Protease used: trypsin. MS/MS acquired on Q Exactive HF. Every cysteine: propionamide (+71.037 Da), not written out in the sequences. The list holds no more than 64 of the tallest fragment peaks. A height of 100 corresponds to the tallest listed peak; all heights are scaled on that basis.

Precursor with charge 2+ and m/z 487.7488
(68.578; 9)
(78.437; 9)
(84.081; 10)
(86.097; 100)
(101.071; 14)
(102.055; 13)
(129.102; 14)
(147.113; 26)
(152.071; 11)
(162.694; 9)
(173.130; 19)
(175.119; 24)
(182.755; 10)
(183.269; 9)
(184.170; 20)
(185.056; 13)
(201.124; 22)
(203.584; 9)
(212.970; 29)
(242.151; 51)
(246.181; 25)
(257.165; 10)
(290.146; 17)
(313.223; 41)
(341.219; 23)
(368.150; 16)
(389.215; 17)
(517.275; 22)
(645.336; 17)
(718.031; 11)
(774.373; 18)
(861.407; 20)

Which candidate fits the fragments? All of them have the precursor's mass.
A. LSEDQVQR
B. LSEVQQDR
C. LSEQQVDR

Candidate C, LSEQQVDR.

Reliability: almost certain
Labelled peaks: imm L/I 86.097, imm Q 101.071, imm E 102.055, a2+ 173.130, y1+ 175.119, b2+ 201.124, y2+ 290.146, y3+ 389.215, y4+ 517.275, y5+ 645.336, y6+ 774.373, y7+ 861.407